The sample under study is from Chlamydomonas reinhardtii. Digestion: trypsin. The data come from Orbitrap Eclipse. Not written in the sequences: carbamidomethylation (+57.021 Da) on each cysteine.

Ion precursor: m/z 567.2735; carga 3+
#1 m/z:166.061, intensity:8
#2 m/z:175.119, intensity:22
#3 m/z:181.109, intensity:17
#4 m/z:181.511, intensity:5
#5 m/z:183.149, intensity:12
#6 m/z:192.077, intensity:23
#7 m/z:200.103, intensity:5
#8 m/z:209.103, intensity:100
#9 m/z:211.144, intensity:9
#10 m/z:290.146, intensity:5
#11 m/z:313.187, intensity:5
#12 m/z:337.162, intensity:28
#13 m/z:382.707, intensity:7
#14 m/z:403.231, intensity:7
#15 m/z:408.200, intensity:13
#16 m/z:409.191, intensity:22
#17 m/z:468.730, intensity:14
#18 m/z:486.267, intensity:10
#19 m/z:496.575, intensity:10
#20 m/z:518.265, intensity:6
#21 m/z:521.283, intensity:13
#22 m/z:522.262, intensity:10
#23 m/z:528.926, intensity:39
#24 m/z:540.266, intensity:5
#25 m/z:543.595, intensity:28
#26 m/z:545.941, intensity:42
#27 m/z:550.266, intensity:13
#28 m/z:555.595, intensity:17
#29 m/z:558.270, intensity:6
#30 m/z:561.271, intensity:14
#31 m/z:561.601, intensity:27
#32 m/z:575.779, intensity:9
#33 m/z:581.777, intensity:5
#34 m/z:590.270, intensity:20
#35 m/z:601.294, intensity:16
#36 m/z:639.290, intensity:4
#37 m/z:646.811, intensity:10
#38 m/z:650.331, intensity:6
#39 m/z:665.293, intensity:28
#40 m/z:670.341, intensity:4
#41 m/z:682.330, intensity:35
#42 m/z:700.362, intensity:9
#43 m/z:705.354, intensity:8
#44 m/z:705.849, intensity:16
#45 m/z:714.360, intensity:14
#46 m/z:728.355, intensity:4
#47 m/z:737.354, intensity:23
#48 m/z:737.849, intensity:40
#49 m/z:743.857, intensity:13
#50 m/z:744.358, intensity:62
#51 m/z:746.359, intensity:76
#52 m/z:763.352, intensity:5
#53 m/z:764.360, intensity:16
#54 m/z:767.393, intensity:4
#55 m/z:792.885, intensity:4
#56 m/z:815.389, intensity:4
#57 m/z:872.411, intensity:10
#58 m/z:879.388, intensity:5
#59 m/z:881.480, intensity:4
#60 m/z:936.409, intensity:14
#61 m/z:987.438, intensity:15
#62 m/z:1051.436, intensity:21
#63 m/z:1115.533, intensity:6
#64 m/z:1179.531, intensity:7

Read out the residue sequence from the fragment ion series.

The precursor, m/z 567.2735 with charge state 3+, has neutral mass 1698.799 Da.

y series, read from the C-terminus, starting from water plus a proton (19.018):
y1 175.119: +156.101 = R
y2 290.146: +115.027 = D
y3 403.231: +113.085 = L/I
y4 550.266: +147.035 = M(+15.99)
y5 665.293: +115.027 = D
y6 764.360: +99.067 = V
y7 879.388: +115.028 = D
y8 936.409: +57.021 = G
y9 1051.436: +115.027 = D
y10 1179.531: +128.095 = K
Delta (MH+ - last y): 520.27 = an unresolved gap

We read the b series from the N-terminus, starting from a proton (1.007):
b2 209.103: +208.096 = perhaps A + H (order unknown)
b3 337.162: +128.059 = Q
b4 408.200: +71.038 = A
b5 521.283: +113.083 = L/I

The steps fix <208.096>QALKDGDVDM(+15.99)LDR, where a mass stands for residues that they leave open. Mass does not tell L from I, so L stands for either.

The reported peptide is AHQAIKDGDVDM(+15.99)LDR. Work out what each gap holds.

208.096: AH, 208.096 by calculation
Its calculated mass is 1698.800 Da, and the precursor gives 1698.799.

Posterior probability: 99%
Assignments:
- 175.119: y1+
- 290.146: y2+
- 403.231: y3+
- 550.266: y4+
- 665.293: y5+
- 764.360: y6+
- 879.388: y7+
- 936.409: y8+
- 1051.436: y9+
- 1179.531: y10+
- 590.270: y10++
- 646.811: y11++
- 682.330: y12++
- 746.359: y13++
- 543.595: y14+++
- 209.103: b2+
- 337.162: b3+
- 408.200: b4+
- 521.283: b5+
- 382.707: b7++
- 468.730: b9++
- 518.265: b10++
- 575.779: b11++
- 763.352: b14++
- 486.267: y4-CH4SO+
- 601.294: y5-CH4SO+
- 700.362: y6-CH4SO+
- 815.389: y7-CH4SO+
- 872.411: y8-CH4SO+
- 987.438: y9-CH4SO+
- 1115.533: y10-CH4SO+
- 558.270: y10-CH4SO++
- 650.331: y12-CH4SO++
- 714.360: y13-CH4SO++
- 737.354: y13-H2O++
- 737.849: y13-NH3++
- 181.109: a2+
- 545.941: p-CH4SO+++
- 561.271: p-H2O+++
- 561.601: p-NH3+++
- 200.103: internal QA
- 313.187: internal QAI